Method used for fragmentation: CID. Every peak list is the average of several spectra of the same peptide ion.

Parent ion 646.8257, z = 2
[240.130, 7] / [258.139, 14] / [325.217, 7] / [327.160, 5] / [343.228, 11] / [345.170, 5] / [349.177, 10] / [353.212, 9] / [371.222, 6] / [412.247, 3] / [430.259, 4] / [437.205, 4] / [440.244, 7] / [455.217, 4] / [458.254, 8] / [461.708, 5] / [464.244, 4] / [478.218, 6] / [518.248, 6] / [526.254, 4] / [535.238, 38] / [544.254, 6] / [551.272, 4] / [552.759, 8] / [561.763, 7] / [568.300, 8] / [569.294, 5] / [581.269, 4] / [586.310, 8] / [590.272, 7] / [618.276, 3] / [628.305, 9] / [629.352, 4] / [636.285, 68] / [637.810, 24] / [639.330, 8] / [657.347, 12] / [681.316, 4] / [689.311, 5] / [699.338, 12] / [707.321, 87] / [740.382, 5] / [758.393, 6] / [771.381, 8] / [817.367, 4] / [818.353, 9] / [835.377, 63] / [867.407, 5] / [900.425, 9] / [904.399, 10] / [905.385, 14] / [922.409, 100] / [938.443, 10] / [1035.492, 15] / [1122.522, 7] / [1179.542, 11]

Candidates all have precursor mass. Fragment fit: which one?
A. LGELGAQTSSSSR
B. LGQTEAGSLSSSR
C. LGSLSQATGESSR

Select C (LGSLSQATGESSR).

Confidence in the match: firm, 99%
Identified fragments: b3-H2O at 240.130, b3 at 258.139, a4 at 343.228, int(GSLS) at 345.170, y3 at 349.177, b4-H2O at 353.212, b4 at 371.222, a5 at 430.259, b5-H2O at 440.244, b5 at 458.254, y9++ at 461.708, y4 at 478.218, y10++ at 518.248, y5 at 535.238, y11-H2O++ at 552.759, y11++ at 561.763, b6-H2O at 568.300, b6-H2O isotope at 569.294, y12-H2O++ at 581.269, b6 at 586.310, y12++ at 590.272, y6-H2O at 618.276, a7 at 629.352, y6 at 636.285, parent-H2O++ at 637.810, b7-H2O at 639.330, b7 at 657.347, y7-H2O at 689.311, y7 at 707.321, b8-H2O at 740.382, b8 at 758.393, y8-H2O at 817.367, y8-NH3 at 818.353, y8 at 835.377, y9-H2O at 904.399, y9-NH3 at 905.385, y9 at 922.409, y10 at 1035.492, y11 at 1122.522, y12 at 1179.542